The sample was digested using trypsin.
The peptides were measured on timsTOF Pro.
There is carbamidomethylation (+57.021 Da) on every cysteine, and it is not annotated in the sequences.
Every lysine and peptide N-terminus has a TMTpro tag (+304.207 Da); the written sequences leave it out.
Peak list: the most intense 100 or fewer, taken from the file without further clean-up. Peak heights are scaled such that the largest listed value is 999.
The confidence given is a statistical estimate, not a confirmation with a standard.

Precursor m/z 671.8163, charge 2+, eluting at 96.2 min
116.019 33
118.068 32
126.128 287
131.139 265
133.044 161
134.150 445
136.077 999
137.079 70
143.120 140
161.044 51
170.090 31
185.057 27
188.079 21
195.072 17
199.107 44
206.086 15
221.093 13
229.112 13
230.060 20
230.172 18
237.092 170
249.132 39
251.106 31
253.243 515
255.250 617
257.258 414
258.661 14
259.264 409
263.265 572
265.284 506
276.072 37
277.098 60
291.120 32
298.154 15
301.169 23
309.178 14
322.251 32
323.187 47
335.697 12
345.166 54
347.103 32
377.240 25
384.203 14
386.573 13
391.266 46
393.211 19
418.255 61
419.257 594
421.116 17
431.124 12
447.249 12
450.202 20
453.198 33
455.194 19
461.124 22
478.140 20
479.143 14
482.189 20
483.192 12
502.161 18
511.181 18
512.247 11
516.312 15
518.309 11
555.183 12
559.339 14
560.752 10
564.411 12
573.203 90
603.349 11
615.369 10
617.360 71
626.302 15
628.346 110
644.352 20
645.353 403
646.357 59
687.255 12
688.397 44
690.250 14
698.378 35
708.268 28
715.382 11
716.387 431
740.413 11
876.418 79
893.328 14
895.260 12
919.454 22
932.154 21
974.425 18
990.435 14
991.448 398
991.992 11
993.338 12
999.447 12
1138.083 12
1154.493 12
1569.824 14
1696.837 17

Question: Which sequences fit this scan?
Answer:
1) NPEACDYGL [98%]

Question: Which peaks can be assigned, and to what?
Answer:
* 419.257 = b1
* 516.312 = b2
* 645.353 = b3
* 716.387 = b4
* 876.418 = b5
* 991.448 = b6
* 698.378 = b4-H2O
* 974.425 = b6-NH3
* 391.266 = a1
* 617.360 = a3
* 688.397 = a4
* 347.103 = internal ACD
* 133.044 = imm C(cam)
* 136.077 = imm Y
* 126.128 = reporter
* 131.139 = reporter
* 134.150 = reporter
* 137.079 = imm Y+i
* 646.357 = b3+i